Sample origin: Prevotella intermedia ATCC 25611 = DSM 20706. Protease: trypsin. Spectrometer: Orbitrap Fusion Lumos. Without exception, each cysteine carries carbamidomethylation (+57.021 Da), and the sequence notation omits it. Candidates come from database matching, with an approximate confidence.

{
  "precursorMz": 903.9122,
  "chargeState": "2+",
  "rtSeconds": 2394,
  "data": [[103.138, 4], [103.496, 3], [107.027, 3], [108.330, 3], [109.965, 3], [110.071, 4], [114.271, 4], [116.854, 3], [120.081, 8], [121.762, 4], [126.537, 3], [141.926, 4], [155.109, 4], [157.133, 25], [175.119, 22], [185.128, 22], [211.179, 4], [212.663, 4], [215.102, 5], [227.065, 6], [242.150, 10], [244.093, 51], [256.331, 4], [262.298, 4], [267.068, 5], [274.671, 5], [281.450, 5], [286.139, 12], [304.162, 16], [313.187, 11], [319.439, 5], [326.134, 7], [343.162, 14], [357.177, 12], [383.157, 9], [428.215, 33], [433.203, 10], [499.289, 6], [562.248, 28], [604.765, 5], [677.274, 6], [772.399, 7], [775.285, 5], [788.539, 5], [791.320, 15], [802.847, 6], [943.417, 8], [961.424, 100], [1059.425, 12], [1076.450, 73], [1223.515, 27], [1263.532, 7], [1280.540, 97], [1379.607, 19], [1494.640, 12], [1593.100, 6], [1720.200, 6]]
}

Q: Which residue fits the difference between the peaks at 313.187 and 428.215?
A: The gap comes to 115.028. The residue that fits is aspartate (D), residue mass 115.027.

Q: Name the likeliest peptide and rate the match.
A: ALQDVGFN[Deamidated]GLNDEEER
ID confidence: almost certain, 99%
Close rivals: none found

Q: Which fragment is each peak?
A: 961.424 [y(8)]; 1280.540 [y(11)]; 1076.450 [y(9)]; 244.093 [int(QD)]; 428.215 [b(4)]; 562.248 [y(4)]; 1223.515 [y(10)]; 157.133 [a(2)]; 185.128 [b(2)]; 175.119 [y(1)]; 1379.607 [y(12)]; 304.162 [y(2)]; 791.320 [y(6)]; 343.162 [int(QDV)]; 1494.640 [y(13)]; 357.177 [int(LQD)]; 1059.425 [y(9)-NH3]; 286.139 [int(N[Deamidated]GL)]; 313.187 [b(3)]; 433.203 [y(3)]; 242.150 [int(LQ)]; 943.417 [y(8)-H2O]; 120.081 [immonium F]; 677.274 [y(5)]; 802.847 [y(14)-H2O 2+]; 215.102 [int(DV)]

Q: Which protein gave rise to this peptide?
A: Cell surface protein SprA (sprA, A0A2D3L602), residues 1079 to 1094 (not unique: other genes encoding it, 2).

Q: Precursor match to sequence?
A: Calculated m/z 903.9107 implies an error of +1.7 ppm.

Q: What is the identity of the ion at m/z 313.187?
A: m/z 313.187 corresponds to b(3), i.e. the first 3 residues (ALQ), charge 1+.